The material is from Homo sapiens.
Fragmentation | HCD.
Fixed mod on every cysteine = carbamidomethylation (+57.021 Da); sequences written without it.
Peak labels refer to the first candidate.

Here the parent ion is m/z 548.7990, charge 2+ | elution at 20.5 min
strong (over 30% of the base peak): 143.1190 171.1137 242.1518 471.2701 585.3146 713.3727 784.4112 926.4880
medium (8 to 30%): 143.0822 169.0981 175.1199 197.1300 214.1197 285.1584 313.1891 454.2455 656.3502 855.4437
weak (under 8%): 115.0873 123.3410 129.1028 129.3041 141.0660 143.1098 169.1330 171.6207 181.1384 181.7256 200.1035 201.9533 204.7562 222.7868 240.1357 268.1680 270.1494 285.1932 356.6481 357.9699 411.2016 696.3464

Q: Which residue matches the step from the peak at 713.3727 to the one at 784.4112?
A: That is a gap of 71.0385, so it matches alanine (A) (residue mass 71.0371).

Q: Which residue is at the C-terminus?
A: Arginine (R).

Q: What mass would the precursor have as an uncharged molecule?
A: 1095.583 Da. Working: subtract the proton mass 1.00728 from the m/z, then multiply by 2.

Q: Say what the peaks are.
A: internal AA-CO = 115.0873, internal AA = 143.0822, a2 = 143.1190, internal PA = 169.0981, b2 = 171.1137, y1 = 175.1199, internal AQ = 200.1035, internal AAA = 214.1197, b3 = 242.1518, a4 = 285.1932, b4 = 313.1891, internal NPAQ = 411.2016, y4-NH3 = 454.2455, y4 = 471.2701, y5 = 585.3146, y6 = 656.3502, y7-NH3 = 696.3464, y7 = 713.3727, y8 = 784.4112, y9 = 855.4437, y10 = 926.4880

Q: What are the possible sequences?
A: {"AVAAAGANPAQR": "99%"}

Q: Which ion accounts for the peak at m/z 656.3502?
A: The peak at m/z 656.3502 is the ion y6, which here means the last 6 residues (ANPAQR), charge 1+.

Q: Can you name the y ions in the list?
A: y1, y4, y5, y6, y7, y8, y9 and y10.

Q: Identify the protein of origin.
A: Cadherin-5 (CDH5, P33151), residues 22 to 33.